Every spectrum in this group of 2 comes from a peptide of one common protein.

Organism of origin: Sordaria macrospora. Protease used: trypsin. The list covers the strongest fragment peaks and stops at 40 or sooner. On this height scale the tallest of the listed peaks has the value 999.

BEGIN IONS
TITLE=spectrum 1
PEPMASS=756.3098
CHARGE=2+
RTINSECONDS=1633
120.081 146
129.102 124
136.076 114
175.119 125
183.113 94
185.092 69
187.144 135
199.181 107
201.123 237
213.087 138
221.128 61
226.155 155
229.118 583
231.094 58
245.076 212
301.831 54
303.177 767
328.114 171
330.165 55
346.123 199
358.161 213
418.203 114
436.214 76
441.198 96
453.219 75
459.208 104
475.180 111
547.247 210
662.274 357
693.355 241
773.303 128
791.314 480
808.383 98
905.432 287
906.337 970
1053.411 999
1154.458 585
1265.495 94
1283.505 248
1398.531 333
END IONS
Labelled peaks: y1 at 175.12, y2 at 303.18, y3 at 418.20, y4 at 547.25, y5 at 662.27, y6 at 791.31, y7 at 906.34, y8 at 1053.41, y9 at 1154.46, y10 at 1283.51, y11 at 1398.53, b2 at 229.12, b3 at 358.16, b4 at 459.21, y6-H2O at 773.30, y10-H2O at 1265.50, b4-H2O at 441.20, a2 at 201.12, a3 at 330.17, internal DE at 245.08, internal DET-H2O at 328.11, internal DET at 346.12, Imm-F at 120.08
Top candidate: IDETFDEDEDQR
Conf.: 99%

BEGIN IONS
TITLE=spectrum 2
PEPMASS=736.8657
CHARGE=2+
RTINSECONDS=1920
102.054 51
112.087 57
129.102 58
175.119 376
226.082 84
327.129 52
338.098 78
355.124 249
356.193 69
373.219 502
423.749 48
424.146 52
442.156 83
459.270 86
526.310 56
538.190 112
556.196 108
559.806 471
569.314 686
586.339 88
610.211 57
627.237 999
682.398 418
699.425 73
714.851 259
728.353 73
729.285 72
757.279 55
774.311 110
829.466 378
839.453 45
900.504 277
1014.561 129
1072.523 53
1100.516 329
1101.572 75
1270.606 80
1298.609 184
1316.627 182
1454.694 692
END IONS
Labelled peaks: y1 at 175.12, y3 at 373.22, y5 at 586.34, y6 at 699.43, y7(2+) at 423.75, y8(2+) at 459.27, y10(2+) at 559.81, b2 at 226.08, b3 at 355.12, b4 at 442.16, b5 at 556.20, b6 at 627.24, b7 at 774.31, b10 at 1100.52, b12 at 1298.61, y3-NH3 at 356.19, y5-NH3 at 569.31, y6-NH3 at 682.40, y7-NH3 at 829.47, y8-NH3 at 900.50, y10-NH3 at 1101.57, b3-NH3 at 338.10, b4-H2O at 424.15, b5-H2O at 538.19, b6-NH3 at 610.21, b7-NH3 at 757.28, a3 at 327.13, a10 at 1072.52, p-NH3(2+) at 728.35, Imm-E at 102.05, Imm-R-NH3 at 112.09
Top candidate: [-17.0265]-QNESNAFIGRPTR
Conf.: 99%

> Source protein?
CUE domain-containing protein (SMACR_06723, A0A8S8ZTC6).

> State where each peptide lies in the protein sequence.
IDETFDEDEDQR (249-260), QNESNAFIGRPTR (262-274).

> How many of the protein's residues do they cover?
Covered: 25 of 465 residues = 5%.